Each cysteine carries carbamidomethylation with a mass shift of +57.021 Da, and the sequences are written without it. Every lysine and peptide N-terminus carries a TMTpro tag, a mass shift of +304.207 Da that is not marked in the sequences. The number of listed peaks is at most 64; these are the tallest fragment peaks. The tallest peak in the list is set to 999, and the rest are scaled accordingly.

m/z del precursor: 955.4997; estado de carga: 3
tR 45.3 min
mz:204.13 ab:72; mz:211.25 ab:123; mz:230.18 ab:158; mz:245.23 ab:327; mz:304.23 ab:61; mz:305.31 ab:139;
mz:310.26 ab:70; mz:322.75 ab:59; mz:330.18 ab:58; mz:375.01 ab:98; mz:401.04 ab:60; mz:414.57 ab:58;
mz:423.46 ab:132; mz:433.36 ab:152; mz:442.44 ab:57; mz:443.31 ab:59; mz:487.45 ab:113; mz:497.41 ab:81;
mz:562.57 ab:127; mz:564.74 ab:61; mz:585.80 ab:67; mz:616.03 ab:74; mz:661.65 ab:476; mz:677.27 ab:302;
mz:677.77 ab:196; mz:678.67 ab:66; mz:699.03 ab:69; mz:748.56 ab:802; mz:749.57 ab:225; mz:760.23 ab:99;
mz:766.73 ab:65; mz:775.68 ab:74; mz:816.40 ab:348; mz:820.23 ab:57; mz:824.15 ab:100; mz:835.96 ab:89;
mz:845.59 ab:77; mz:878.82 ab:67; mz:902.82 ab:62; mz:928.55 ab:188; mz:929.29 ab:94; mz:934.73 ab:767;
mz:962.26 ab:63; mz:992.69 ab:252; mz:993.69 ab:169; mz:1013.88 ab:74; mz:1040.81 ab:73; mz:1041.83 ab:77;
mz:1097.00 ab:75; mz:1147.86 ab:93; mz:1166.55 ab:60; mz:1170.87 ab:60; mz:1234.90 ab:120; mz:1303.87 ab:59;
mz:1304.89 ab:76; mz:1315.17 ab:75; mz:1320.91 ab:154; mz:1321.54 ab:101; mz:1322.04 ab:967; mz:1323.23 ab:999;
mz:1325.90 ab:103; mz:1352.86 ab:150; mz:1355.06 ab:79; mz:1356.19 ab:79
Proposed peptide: QEDAPM(ox)IEPLVPEETKEER - 0.99
PTMs: oxidation on M6 | Elemental formula: C111[13C]14H204N26[15N]4O43S | Theoretical neutral mass: 2863.4770 Da | Error: +0.1 ppm | Share of listed intensity explained: 52% | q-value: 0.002 | Order not shown by the fragments: Q1-E2, I7-E8, P9-V11, P12-E17, E18-R19
Assignments:
y2	304.23
b4^2	375.01
b5^2	423.46
y3 or b1	433.36
b2	562.57
y8^2	661.65
b3	677.27
b4	748.56
b4 iso1	749.57
y11^2	816.40
b5	845.59
b6	992.69
b6 iso1	993.69
b8	1234.90
y8-H2O	1303.87
y8-NH3	1304.89
y8	1322.04
y8 iso1	1323.23

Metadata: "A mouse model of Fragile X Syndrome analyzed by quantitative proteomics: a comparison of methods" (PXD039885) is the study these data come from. The sample is from Mus musculus. The sample: material: cerebellum; tmt mix: wild type and Fmr1 knockout. The protease used was trypsin. Instrument and fragmentation method: Orbitrap Eclipse, HCD. Fragment tolerance: 0.5 m/z.